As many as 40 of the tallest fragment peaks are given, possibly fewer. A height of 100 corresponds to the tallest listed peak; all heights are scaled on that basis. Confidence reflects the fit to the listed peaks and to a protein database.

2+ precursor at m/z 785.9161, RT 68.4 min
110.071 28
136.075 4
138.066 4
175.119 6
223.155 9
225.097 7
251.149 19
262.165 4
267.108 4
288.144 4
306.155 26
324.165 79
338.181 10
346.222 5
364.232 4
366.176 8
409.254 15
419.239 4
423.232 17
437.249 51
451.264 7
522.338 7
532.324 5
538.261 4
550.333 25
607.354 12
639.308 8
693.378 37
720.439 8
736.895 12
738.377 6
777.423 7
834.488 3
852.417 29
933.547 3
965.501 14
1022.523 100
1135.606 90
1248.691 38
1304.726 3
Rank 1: SFSRSSSLIHHRR selected as M+1 [0.25]
Annotated peaks: [(110.071, "imm(H)"), (175.119, "y1"), (451.264, "y7-NH3(2+)"), (852.417, "b8"), (965.501, "b9"), (1248.691, "y10")]

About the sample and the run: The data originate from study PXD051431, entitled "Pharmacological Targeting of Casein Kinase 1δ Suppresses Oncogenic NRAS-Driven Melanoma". Source species: Homo sapiens. Sample conditions: material: cells; treatment: bait: FLAG-S-USP46; extract: tandem affinity purification (anti-FLAG then S-protein). The digestion used trypsin. Instrument used: Q Exactive. Fragmentation used: HCD.